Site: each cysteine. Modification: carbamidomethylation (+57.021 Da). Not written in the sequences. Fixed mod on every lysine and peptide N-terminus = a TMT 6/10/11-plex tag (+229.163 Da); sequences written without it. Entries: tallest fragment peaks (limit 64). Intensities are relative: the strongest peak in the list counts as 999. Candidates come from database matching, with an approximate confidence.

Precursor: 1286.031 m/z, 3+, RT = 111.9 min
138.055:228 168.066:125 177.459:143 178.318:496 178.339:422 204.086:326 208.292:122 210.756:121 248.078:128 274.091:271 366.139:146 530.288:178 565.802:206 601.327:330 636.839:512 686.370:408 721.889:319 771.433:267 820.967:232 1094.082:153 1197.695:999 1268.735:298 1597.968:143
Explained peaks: y11+ = 1197.70; y12+ = 1268.74
Assignment: GSSGASVAAAAAAAVAVVESMVTATEVAPPPPPVEVPIR
Match confidence: 0.60
Neutral mass: 3855.071 Da

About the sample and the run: The sample was prepared from Homo sapiens. Digested with trypsin. Acquisition details: instrument Orbitrap Fusion Lumos, fragmentation HCD.